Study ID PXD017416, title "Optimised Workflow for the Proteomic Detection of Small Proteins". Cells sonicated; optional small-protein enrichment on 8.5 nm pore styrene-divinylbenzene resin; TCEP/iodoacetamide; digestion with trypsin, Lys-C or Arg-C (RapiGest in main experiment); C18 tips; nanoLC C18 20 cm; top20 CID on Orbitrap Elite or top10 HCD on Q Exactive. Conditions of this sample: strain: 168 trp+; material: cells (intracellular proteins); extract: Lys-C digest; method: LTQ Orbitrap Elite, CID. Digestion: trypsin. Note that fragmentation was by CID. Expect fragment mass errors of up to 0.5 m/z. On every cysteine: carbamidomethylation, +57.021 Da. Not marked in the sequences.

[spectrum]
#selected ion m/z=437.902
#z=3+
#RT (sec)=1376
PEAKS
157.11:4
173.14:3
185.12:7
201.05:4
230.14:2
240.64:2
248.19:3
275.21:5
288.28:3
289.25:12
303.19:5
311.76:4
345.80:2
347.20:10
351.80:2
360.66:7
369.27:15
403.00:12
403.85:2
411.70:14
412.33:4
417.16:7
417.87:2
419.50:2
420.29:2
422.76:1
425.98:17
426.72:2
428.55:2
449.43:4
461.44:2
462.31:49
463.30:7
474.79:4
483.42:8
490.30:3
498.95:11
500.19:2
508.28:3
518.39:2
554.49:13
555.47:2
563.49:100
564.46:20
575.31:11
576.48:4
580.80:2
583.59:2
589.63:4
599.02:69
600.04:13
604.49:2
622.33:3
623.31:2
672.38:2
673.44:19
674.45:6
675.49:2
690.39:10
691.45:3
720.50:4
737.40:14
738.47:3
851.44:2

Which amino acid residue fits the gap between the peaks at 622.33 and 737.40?
The peaks are 115.07 apart, matching aspartate (D) with residue mass 115.03.

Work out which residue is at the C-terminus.
K, that is, lysine.

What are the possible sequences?
ALHSVNDLDVTK, probability 99%

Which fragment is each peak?
157.11 is a2; 185.12 is b2; 248.19 is y2; 311.76 is b6++; 347.20 is y3; 369.27 is b7++; 403.00 is y7++; 425.98 is b8++; 462.31 is y4; 463.30 is y4 M+1; 483.42 is b9++; 490.30 is b5-H2O; 508.28 is b5; 575.31 is y5; 576.48 is y5 M+1; 622.33 is b6; 690.39 is y6; 691.45 is y6 M+1; 737.40 is b7; 738.47 is b7 M+1

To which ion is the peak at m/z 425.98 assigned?
The annotation at m/z 425.98 is b8++, which stands for the first 8 residues (ALHSVNDL), charge 2+.